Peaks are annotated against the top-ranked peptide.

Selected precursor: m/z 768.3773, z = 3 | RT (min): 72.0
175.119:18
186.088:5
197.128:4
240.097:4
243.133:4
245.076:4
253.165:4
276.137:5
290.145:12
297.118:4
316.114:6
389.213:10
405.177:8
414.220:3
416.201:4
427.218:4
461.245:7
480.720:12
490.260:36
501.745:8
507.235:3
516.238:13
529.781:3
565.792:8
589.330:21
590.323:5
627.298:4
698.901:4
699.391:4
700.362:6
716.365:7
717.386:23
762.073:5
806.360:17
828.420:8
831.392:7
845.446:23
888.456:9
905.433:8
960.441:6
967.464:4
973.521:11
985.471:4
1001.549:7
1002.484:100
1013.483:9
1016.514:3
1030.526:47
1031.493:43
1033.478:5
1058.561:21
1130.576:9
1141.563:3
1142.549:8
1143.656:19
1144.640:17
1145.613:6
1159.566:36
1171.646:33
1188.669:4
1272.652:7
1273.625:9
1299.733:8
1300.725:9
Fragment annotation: 175.119 is y1 | 290.145 is y2 | 389.213 is y3 | 490.260 is y4 | 589.330 is y5 | 717.386 is y6 | 845.446 is y7 | 1030.526 is y9 | 1159.566 is y10 | 1272.652 is y11 | 276.137 is b2 | 405.177 is b3 | 716.365 is b6 | 831.392 is b7 | 416.201 is b7++ | 960.441 is b8 | 480.720 is b8++ | 516.238 is b9++ | 700.362 is y6-NH3 | 828.420 is y7-NH3 | 414.220 is y7-H2O++ | 1141.563 is y10-H2O | 1142.549 is y10-NH3 | 507.235 is b9-H2O++ | 186.088 is int. GQ | 243.133 is int. IE | 245.076 is int. DE | 316.114 is int. DEA | 427.218 is int. PTLD | 627.298 is int. PTLDEA
Assignment: M(ox)KEPTLDEAIEGQQQVTVDR, 99%
Modified residues: oxidation on M1
Elemental formula: C95H159N27O37S
Explained intensity: 46%
Protein: DEAD-box ATP-dependent RNA helicase CshA (cshA, A0ABM5M4I0)
Position in protein: 367-386
Probable second peptide in the scan: IRFPETSGIGIKPVSEEGTQR, 3+, precursor 767.74. Ions: 461.245 is y4 | 806.360 is y7 | 888.456 is b8 | 905.433 is y8 | 1002.484 is y9 | 1058.561 is b10 | 1130.576 is y10 | 1171.646 is b11 | 1299.733 is b12

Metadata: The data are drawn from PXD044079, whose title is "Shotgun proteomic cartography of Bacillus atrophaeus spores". Derived from Bacillus atrophaeus ATCC 9372. The peptides result from digestion with trypsin. Measured on Q Exactive HF.